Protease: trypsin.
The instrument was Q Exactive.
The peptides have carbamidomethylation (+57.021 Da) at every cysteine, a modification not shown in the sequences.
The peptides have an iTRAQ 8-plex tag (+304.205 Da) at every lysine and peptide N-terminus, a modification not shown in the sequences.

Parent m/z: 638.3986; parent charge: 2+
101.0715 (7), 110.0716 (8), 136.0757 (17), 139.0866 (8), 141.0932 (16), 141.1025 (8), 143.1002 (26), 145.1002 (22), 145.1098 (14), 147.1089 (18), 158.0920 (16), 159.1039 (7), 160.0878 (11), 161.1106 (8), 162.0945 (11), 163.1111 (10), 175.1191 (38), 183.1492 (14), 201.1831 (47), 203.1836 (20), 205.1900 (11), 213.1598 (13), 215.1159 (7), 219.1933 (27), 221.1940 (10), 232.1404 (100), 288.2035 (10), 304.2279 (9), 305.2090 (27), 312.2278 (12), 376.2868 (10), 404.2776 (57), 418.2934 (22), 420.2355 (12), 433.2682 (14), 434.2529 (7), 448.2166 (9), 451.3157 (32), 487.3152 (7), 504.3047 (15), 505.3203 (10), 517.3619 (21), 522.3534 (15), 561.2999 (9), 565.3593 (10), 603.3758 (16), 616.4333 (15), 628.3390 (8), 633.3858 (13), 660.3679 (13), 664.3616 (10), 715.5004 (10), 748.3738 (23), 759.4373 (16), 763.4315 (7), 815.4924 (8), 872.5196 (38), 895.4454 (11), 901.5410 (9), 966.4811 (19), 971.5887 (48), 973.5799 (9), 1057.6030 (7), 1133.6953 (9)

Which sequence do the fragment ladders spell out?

At charge 2+, a precursor m/z of 638.3986 gives a neutral mass of 1274.783 Da.

The y ladder begins at 19.018 (water plus a proton) and is read from the C-terminus:
y1 175.1191: +156.1013 = R
y2 232.1404: +57.0213 = G
y4 448.2166: +216.0762 = a gap that fits D + T, or E + S (order open)
y5 561.2999: +113.0833 = L/I
y6 660.3679: +99.0680 = V
y7 759.4373: +99.0694 = V
y8 872.5196: +113.0823 = L/I
Last y ion to whole peptide (MH+): 403.27 = V with the terminal +304.21

b ladder, starting at 1.007 for a proton, read from the N-terminus:
b1 404.2776: +403.2703 = V with the terminal +304.21
b2 517.3619: +113.0843 = L/I
b3 616.4333: +99.0714 = V
b4 715.5004: +99.0671 = V

Putting the steps together: VLVVL(216.0762 Da)GR. This is not a full sequence. L = Leu or Ile.

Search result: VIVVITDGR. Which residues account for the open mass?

Gap 216.0762 -> TD (216.075)
Calculated mass 1274.786 Da; observed 1274.783 Da.

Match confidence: confident, 99%
What each peak is: {"175.1191": "y1", "232.1404": "y2", "448.2166": "y4", "561.2999": "y5", "660.3679": "y6", "759.4373": "y7", "872.5196": "y8", "404.2776": "b1", "517.3619": "b2", "616.4333": "b3", "715.5004": "b4", "158.0920": "y1-17", "215.1159": "y2-17", "376.2868": "a1", "312.2278": "int IVV"}